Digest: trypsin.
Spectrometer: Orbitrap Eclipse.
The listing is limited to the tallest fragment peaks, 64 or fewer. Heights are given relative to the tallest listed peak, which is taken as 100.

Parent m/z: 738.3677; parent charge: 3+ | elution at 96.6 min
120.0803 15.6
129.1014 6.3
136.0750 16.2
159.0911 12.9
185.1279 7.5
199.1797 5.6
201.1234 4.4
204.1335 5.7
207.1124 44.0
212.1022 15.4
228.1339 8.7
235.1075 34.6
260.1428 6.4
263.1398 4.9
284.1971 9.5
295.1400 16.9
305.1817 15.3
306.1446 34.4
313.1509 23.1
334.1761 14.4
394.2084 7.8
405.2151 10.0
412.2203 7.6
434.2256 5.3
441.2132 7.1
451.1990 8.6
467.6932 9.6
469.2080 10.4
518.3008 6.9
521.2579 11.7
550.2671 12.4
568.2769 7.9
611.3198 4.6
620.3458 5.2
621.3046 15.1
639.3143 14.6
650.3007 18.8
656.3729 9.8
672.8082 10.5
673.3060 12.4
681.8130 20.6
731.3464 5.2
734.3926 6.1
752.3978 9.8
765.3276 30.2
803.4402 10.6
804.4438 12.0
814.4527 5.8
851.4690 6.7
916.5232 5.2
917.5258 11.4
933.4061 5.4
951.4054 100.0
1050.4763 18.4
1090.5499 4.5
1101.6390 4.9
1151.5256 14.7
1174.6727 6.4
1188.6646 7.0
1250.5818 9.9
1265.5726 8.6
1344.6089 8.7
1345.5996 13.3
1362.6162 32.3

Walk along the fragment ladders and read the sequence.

With a charge of 3+, the precursor at m/z 738.3677 amounts to 2212.081 Da as a neutral molecule.

With water plus a proton (19.018) as the starting point, the y ladder from the C-terminus reads:
y2 204.1335: +185.1157 = a mass that would fit G + K
y3 305.1817: +101.0482 = T
y4 434.2256: +129.0439 = E
y5 521.2579: +87.0323 = S
y6 650.3007: +129.0428 = E
y7 765.3276: +115.0269 = D
y8 951.4054: +186.0778 = W
y9 1050.4763: +99.0709 = V
y10 1151.5256: +101.0493 = T
y11 1265.5726: +114.0470 = N
y12 1362.6162: +97.0436 = P
Going from the last y ion to the whole peptide (MH+): 850.47 = an unassigned stretch

From a start of one proton (1.007), the b ions read from the N-terminal end:
b2 235.1075: +234.1002 = a mass that would fit A + Y, or F + S, or H + P
b3 306.1446: +71.0371 = A
b4 469.2080: +163.0634 = Y
b5 568.2769: +99.0689 = V
b6 639.3143: +71.0374 = A
b7 752.3978: +113.0835 = L/I
b8 851.4690: +99.0712 = V

The steps fix [234.1002]AYVALVPNTVWDESET[185.1157], where a mass stands for residues that they leave open. Any L could be I.

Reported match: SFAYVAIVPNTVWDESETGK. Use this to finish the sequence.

234.1002 = SF (calculated 234.100)
185.1157 = GK (calculated 185.116)
The whole peptide comes to 2212.069 Da, against 2212.081 measured.

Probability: 0.99
Peak identities: 120.0803 is imm F, 129.1014 is y1-18, 136.0750 is imm Y, 159.0911 is imm W, 185.1279 is internal AI, 201.1234 is internal TV, 204.1335 is y2, 207.1124 is a2, 212.1022 is internal PN, 235.1075 is b2, 263.1398 is internal YV, 284.1971 is internal VAI, 295.1400 is internal PNT-18, 305.1817 is y3, 306.1446 is b3, 313.1509 is internal PNT, 334.1761 is internal AYV, 405.2151 is internal AYVA, 412.2203 is internal VPNT, 434.2256 is y4, 441.2132 is a4, 451.1990 is b4-18, 467.6932 is y8-17^2+, 469.2080 is b4, 521.2579 is y5, 550.2671 is b5-18, 568.2769 is b5, 611.3198 is a6, 621.3046 is b6-18, 639.3143 is b6, 650.3007 is y6, 672.8082 is y12-18^2+, 673.3060 is y12-17^2+, 681.8130 is y12^2+, 731.3464 is y13^2+, 734.3926 is b7-18, 752.3978 is b7, 765.3276 is y7, 851.4690 is b8, 951.4054 is y8, 1050.4763 is y9, 1151.5256 is y10, 1265.5726 is y11, 1344.6089 is y12-18, 1345.5996 is y12-17, 1362.6162 is y12